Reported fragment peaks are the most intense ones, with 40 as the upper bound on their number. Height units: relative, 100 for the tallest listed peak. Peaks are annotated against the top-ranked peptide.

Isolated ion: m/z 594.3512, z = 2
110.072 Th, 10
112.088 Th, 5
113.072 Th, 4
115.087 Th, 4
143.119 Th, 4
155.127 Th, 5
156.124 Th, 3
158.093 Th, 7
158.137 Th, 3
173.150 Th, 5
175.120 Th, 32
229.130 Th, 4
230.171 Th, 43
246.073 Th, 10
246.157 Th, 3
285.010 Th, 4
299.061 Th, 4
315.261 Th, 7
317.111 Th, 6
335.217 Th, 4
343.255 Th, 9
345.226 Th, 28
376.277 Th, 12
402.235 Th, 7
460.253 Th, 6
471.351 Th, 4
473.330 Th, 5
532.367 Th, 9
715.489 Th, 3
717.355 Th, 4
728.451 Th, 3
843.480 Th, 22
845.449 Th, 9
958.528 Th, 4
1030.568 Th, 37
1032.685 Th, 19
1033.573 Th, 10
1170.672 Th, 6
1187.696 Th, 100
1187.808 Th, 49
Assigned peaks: parent (1187.696), whole tag (230.171), y1 (175.120), y3 (345.226), b5 (843.480), y1-NH3 (158.093), y4 (460.253), imm(R-NH3) (112.088), y2-NH3 (229.130), b2 (471.351), y6 (717.355), y2 (246.157), b4 (728.451)
What it could be:
- LK[TMT6plex]QEDVAR	very high
Modified residues: a TMT 6/10/11-plex tag on K2 | Elemental formula: C48[13C]4H91N14[15N]O16 | Explained intensity: 51% | Bond coverage: 5 of 7 | Protein: Helix-turn-helix XRE-family like protein (H16_B1672, Q0K0L7) | Position in protein: 26-33 | Organism: Cupriavidus necator | Order not shown by the fragments: L1-K2, Q3-E4

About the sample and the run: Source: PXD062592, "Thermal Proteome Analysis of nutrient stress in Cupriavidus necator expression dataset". Origin (species): Cupriavidus necator H16. Protein cleavage by trypsin. These spectra were measured on Q Exactive. The software merged each recognised isotope cluster into one peak at charge 1.